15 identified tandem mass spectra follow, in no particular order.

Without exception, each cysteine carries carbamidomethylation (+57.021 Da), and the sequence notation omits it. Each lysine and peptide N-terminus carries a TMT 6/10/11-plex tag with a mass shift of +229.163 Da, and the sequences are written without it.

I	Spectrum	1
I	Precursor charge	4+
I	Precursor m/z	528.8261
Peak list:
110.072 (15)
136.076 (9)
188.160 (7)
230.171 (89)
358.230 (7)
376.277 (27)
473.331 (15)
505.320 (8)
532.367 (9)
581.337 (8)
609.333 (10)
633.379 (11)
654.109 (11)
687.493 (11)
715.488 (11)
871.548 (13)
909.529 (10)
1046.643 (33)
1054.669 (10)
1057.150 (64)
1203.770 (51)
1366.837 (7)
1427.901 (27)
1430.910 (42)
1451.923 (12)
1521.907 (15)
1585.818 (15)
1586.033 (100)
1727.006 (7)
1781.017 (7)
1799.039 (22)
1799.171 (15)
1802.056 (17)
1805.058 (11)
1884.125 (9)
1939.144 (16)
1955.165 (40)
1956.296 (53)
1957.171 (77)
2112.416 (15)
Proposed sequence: GSKKDYIQEK
Est. probability: 90%
Theoretical neutral mass: 2111.2762 Da
Cleavages seen: 5 of 9
Peak labels:
m/z 136.08: immonium Y
m/z 230.17: whole tag
m/z 376.28: y1
m/z 505.32: y2
m/z 633.38: y3
m/z 909.53: y5
m/z 1203.77: b5
m/z 1366.84: b6

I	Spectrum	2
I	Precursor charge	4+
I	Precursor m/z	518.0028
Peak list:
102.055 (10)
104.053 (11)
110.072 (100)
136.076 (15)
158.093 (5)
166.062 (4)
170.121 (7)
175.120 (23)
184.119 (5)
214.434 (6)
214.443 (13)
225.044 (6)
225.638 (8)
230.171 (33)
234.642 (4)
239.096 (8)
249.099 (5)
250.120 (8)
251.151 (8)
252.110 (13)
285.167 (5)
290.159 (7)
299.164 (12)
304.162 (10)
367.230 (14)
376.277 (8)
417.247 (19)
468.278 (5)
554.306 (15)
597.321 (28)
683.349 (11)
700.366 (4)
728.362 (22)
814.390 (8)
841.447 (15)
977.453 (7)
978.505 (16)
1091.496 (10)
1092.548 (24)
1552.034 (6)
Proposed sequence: HTEMIHNYMEHLER
Est. probability: 99%
Theoretical neutral mass: 2067.9822 Da
Cleavages seen: 13 of 13
Peak labels:
m/z 102.06: immonium E
m/z 104.05: immonium M
m/z 110.07: immonium H
m/z 136.08: immonium Y
m/z 158.09: y1-NH3
m/z 175.12: y1
m/z 184.12: b1 2+
m/z 225.64: b2-H2O 2+
m/z 230.17: whole tag
m/z 234.64: b2 2+
m/z 251.15: internal IH
m/z 252.11: internal HN
m/z 290.16: b3-H2O 2+
m/z 299.16: b3 2+
m/z 304.16: y2
m/z 367.23: b1
m/z 417.25: y3
m/z 468.28: b2
m/z 554.31: y4
m/z 597.32: b3
m/z 683.35: y5
m/z 700.37: a4
m/z 728.36: b4
m/z 814.39: y6
m/z 841.45: b5
m/z 977.45: y7
m/z 978.51: b6
m/z 1091.50: y8
m/z 1092.55: b7

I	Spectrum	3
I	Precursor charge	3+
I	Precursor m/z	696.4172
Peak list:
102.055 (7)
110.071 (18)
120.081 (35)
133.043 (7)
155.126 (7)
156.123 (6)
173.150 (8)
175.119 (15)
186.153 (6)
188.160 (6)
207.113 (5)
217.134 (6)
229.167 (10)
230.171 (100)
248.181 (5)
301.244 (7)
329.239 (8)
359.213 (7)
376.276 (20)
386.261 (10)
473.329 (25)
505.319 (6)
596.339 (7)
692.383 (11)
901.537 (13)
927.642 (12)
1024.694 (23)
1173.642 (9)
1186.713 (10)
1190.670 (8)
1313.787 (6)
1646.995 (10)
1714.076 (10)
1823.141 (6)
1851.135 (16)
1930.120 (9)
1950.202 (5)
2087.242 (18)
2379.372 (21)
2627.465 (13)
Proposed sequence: ELDELKPWIEK
Est. probability: 90%
Theoretical neutral mass: 2086.2283 Da
Cleavages seen: 4 of 10
Peak labels:
m/z 102.06: immonium E
m/z 230.17: whole tag
m/z 359.21: b1
m/z 376.28: y1
m/z 505.32: y2
m/z 901.54: y5
m/z 1186.71: b6
m/z 2087.24: precursor

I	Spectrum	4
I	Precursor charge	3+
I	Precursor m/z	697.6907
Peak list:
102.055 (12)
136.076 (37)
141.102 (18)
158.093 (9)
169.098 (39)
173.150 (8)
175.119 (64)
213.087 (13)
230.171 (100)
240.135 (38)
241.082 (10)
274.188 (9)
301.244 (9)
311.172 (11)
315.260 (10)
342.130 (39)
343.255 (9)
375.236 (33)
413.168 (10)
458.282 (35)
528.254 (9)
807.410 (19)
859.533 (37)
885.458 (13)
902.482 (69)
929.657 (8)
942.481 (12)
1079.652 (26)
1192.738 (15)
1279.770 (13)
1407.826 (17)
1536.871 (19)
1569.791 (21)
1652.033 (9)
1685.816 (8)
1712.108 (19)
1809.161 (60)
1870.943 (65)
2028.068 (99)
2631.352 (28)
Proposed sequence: IDYGEYM(ox)DKNNVR
Est. probability: 99%
Theoretical neutral mass: 2090.0508 Da
Cleavages seen: 6 of 12
Peak labels:
m/z 102.06: immonium E
m/z 136.08: immonium Y
m/z 158.09: y1-NH3
m/z 175.12: y1
m/z 230.17: whole tag
m/z 274.19: y2
m/z 315.26: a1
m/z 343.26: b1
m/z 458.28: b2
m/z 807.41: b5
m/z 859.53: y5
m/z 1569.79: y11-CH4SO
m/z 1685.82: b10-H2O

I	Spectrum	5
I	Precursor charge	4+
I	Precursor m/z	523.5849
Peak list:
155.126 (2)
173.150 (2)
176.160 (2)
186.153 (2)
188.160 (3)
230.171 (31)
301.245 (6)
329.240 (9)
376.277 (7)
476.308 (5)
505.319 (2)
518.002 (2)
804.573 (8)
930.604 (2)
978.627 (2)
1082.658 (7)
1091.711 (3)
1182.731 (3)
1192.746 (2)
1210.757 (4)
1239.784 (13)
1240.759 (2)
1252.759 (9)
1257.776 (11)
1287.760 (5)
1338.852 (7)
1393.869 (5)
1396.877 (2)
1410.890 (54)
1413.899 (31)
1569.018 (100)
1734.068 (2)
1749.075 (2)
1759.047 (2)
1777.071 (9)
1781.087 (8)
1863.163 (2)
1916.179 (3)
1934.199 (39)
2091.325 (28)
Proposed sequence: LTKELEDAKK
Est. probability: 90%
Theoretical neutral mass: 2090.3122 Da
Cleavages seen: 4 of 9
Peak labels:
m/z 230.17: whole tag
m/z 376.28: y1
m/z 804.57: y3
m/z 930.60: b4
m/z 1287.76: b7
m/z 1749.08: y9
m/z 2091.33: precursor

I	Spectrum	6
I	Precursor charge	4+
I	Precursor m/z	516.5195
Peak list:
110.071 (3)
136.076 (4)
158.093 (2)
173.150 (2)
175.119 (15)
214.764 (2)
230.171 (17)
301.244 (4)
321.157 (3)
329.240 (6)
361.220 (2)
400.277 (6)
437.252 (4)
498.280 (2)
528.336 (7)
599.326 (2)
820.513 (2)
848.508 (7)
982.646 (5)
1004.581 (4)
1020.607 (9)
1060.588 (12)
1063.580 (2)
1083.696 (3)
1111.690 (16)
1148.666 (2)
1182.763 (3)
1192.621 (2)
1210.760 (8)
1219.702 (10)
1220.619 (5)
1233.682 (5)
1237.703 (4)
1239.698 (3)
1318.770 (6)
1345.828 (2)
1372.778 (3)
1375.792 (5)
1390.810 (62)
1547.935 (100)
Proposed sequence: CTKPDCPFTHVSR
Est. probability: 90%
Theoretical neutral mass: 2062.0494 Da
Cleavages seen: 7 of 12
Peak labels:
m/z 110.07: immonium H
m/z 158.09: y1-NH3
m/z 175.12: y1
m/z 230.17: whole tag
m/z 361.22: y3
m/z 498.28: y4
m/z 599.33: y5
m/z 820.51: a3
m/z 848.51: b3
m/z 1060.59: b5
m/z 1192.62: a6
m/z 1220.62: b6

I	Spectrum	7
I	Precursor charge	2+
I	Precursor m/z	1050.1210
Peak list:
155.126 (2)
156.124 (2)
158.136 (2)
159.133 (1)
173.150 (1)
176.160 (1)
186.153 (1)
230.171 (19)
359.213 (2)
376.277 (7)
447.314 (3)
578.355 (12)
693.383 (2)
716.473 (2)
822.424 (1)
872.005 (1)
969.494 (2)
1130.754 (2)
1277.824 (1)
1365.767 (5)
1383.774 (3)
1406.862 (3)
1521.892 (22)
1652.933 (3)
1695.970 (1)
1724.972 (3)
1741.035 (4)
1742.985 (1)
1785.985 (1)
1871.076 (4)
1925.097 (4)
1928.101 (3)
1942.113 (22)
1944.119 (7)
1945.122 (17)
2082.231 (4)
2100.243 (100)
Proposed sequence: EKGKFEDMAK
Est. probability: 99%
Theoretical neutral mass: 2098.2268 Da
Cleavages seen: 8 of 9
Peak labels:
m/z 230.17: whole tag
m/z 359.21: b1
m/z 376.28: y1
m/z 447.31: y2
m/z 578.36: y3
m/z 693.38: y4
m/z 716.47: b2
m/z 822.42: y5
m/z 969.49: y6
m/z 1130.75: b4
m/z 1277.82: b5
m/z 1365.77: y8-H2O
m/z 1383.77: y8
m/z 1406.86: b6
m/z 1521.89: b7
m/z 1652.93: b8
m/z 1741.04: y9

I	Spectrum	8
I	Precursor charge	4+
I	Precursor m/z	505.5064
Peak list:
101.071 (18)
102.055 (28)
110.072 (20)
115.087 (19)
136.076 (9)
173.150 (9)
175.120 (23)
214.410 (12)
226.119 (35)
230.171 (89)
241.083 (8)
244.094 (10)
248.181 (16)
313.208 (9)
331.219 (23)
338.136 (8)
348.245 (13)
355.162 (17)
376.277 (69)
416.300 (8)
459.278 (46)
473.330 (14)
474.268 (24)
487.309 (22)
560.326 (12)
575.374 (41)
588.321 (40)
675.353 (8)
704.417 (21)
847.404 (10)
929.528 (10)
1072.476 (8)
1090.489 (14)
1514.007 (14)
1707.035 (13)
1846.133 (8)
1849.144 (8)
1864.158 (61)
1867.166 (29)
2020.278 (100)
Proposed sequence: TQESGDQDPQEAQK
Est. probability: 99%
Theoretical neutral mass: 2017.9958 Da
Cleavages seen: 9 of 13
Peak labels:
m/z 101.07: immonium Q
m/z 102.06: immonium E
m/z 230.17: whole tag
m/z 331.22: b1
m/z 355.16: internal PQE
m/z 376.28: y1
m/z 459.28: b2
m/z 487.31: y2-NH3
m/z 560.33: a3
m/z 575.37: y3
m/z 588.32: b3
m/z 675.35: b4
m/z 704.42: y4
m/z 847.40: b6
m/z 929.53: y6
m/z 1072.48: b8-H2O
m/z 1090.49: b8

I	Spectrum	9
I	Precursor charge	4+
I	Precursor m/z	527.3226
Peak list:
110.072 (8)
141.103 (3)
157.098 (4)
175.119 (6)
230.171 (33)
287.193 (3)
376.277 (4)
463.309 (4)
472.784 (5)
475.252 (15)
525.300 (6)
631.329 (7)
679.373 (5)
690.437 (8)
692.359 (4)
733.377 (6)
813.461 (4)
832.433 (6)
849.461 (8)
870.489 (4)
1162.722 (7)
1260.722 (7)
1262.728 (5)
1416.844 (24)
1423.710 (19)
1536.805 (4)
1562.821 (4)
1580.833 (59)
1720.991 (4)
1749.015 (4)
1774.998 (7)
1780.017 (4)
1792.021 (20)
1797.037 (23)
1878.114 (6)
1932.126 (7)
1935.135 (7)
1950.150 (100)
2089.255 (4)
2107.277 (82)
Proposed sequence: GQGKDKDLNSK
Est. probability: 90%
Theoretical neutral mass: 2105.2616 Da
Cleavages seen: 5 of 10
Peak labels:
m/z 230.17: whole tag
m/z 287.19: b1
m/z 376.28: y1
m/z 463.31: y2
m/z 472.78: b5 2+
m/z 690.44: y4
m/z 1162.72: y6
m/z 1260.72: y7-NH3
m/z 1416.84: b7

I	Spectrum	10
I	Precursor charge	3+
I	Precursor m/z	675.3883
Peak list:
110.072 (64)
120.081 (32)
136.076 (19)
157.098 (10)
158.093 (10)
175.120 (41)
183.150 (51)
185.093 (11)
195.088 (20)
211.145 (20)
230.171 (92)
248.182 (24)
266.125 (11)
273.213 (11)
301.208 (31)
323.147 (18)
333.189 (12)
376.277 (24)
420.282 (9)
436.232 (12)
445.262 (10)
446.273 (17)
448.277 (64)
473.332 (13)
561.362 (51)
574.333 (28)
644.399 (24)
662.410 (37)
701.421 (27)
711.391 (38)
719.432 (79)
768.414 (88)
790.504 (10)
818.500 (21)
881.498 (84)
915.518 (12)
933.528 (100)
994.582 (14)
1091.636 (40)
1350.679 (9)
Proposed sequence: AFLTGVDPILGHQLSAR
Est. probability: 99%
Theoretical neutral mass: 2023.1417 Da
Cleavages seen: 15 of 16
Peak labels:
m/z 110.07: immonium H
m/z 120.08: immonium F
m/z 157.10: internal GV
m/z 158.09: y1-NH3
m/z 175.12: y1
m/z 183.15: internal PI-CO
m/z 195.09: internal GH
m/z 211.15: internal PI
m/z 230.17: whole tag
m/z 266.13: internal HQ
m/z 273.21: a1
m/z 301.21: b1
m/z 323.15: internal GHQ
m/z 333.19: y3
m/z 420.28: a2
m/z 436.23: internal LGHQ
m/z 446.27: y4
m/z 448.28: b2
m/z 561.36: b3
m/z 574.33: y5
m/z 644.40: b4-H2O
m/z 662.41: b4
m/z 701.42: b5-H2O
m/z 711.39: y6
m/z 719.43: b5
m/z 768.41: y7
m/z 790.50: a6
m/z 818.50: b6
m/z 881.50: y8
m/z 915.52: b7-H2O
m/z 933.53: b7
m/z 994.58: y9
m/z 1091.64: y10

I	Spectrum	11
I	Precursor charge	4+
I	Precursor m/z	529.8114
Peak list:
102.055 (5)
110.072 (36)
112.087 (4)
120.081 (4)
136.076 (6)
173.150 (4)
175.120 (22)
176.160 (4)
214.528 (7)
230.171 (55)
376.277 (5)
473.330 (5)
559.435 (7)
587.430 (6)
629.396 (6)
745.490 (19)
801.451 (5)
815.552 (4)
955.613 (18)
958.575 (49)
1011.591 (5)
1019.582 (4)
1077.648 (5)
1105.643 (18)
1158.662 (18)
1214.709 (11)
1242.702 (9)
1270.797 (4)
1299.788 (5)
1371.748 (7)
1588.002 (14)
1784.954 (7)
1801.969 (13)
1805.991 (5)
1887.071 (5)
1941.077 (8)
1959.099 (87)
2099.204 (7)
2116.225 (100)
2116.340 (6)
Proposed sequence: KQQDFHEVNKR
Est. probability: 99%
Theoretical neutral mass: 2115.2158 Da
Cleavages seen: 6 of 10
Peak labels:
m/z 102.06: immonium E
m/z 110.07: immonium H
m/z 112.09: immonium R-NH3
m/z 120.08: immonium F
m/z 175.12: y1
m/z 230.17: whole tag
m/z 559.44: a1
m/z 587.43: b1
m/z 629.40: y3-NH3
m/z 745.49: y4
m/z 815.55: a3
m/z 958.58: b4
m/z 1011.59: y6
m/z 1077.65: a5
m/z 1105.64: b5
m/z 1158.66: y7
m/z 1214.71: a6
m/z 1242.70: b6
m/z 1371.75: b7
m/z 2116.23: precursor

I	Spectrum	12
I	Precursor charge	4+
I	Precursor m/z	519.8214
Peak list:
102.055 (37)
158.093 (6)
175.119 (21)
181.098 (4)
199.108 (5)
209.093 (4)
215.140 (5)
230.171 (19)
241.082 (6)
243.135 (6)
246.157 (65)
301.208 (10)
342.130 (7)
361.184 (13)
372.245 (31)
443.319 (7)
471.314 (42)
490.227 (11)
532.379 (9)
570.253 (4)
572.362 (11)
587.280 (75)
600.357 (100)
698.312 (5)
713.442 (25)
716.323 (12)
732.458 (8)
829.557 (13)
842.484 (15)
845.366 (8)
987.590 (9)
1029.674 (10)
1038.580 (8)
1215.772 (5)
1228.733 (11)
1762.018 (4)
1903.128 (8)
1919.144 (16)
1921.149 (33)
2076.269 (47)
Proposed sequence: KIEISVSEAEKR
Est. probability: 90%
Theoretical neutral mass: 2075.2559 Da
Cleavages seen: 6 of 11
Peak labels:
m/z 102.06: immonium E
m/z 158.09: y1-NH3
m/z 175.12: y1
m/z 230.17: whole tag
m/z 532.38: y2
m/z 732.46: y4
m/z 829.56: b3
m/z 1029.67: b5
m/z 1215.77: b7
m/z 2076.27: precursor

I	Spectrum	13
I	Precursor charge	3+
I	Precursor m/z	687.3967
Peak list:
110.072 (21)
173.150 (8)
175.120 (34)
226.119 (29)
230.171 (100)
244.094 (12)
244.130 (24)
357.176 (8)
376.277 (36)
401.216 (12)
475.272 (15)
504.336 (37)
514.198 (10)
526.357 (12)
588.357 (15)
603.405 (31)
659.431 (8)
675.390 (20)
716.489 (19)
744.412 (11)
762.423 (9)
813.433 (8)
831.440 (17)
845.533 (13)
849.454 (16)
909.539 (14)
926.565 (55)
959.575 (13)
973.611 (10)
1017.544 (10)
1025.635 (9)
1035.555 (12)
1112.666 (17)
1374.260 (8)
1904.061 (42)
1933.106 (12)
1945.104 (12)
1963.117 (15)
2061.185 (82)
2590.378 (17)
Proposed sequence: TGSISSSVSVPAKPER
Est. probability: 99%
Theoretical neutral mass: 2059.1679 Da
Cleavages seen: 10 of 15
Peak labels:
m/z 175.12: y1
m/z 230.17: whole tag
m/z 401.22: y3
m/z 475.27: b3
m/z 526.36: internal PAK
m/z 588.36: b4
m/z 675.39: b5
m/z 744.41: b6-H2O
m/z 762.42: b6
m/z 831.44: b7-H2O
m/z 849.45: b7
m/z 909.54: y6-NH3
m/z 926.57: y6
m/z 1017.54: b9-H2O
m/z 1025.64: y7
m/z 1035.56: b9
m/z 1112.67: y8

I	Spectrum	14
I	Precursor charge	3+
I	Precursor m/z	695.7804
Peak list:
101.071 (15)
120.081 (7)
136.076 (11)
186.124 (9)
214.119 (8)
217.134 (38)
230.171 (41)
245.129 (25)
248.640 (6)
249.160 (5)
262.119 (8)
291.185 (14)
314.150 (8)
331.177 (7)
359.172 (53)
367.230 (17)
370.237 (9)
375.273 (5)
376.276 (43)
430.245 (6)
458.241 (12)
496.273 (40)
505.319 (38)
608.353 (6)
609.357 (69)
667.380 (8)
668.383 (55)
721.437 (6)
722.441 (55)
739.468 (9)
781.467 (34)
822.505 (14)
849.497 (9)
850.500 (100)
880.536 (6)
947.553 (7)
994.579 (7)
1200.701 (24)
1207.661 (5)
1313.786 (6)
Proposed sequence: NKFKVLYEK
Est. probability: 90%
Theoretical neutral mass: 2084.3169 Da
Cleavages seen: 5 of 8
Peak labels:
m/z 120.08: immonium F
m/z 136.08: immonium Y
m/z 230.17: whole tag
m/z 376.28: y1
m/z 505.32: y2
m/z 668.38: y3
m/z 781.47: y4
m/z 880.54: y5

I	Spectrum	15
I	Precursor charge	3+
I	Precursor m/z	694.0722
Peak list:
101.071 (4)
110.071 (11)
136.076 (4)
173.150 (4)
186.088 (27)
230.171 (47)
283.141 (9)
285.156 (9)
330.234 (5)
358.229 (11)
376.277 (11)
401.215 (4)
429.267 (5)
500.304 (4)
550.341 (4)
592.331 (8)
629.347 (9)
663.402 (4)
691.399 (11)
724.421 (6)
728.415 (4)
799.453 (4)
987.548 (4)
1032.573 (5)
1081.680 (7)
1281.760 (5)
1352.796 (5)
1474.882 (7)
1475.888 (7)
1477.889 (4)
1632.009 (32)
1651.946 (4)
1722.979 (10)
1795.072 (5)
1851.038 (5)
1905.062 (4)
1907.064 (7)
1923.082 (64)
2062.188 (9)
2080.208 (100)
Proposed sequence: QAAEVAAEKSFNK
Est. probability: 99%
Theoretical neutral mass: 2079.1933 Da
Cleavages seen: 9 of 12
Peak labels:
m/z 101.07: immonium Q
m/z 230.17: whole tag
m/z 330.23: a1
m/z 358.23: b1
m/z 376.28: y1
m/z 429.27: b2
m/z 500.30: b3
m/z 629.35: b4
m/z 724.42: y4
m/z 728.42: b5
m/z 799.45: b6
m/z 1081.68: y5
m/z 1281.76: y7
m/z 1352.80: y8
m/z 1651.95: y11
m/z 1722.98: y12
m/z 2080.21: precursor

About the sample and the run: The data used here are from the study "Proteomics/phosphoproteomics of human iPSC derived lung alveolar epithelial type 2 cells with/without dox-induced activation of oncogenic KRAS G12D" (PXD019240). Derived from Homo sapiens. The peptides come from proteins digested with trypsin. Acquisition instrument: Q Exactive HF-X. Where isotope peaks gave a fragment's charge, it was converted to its singly charged m/z.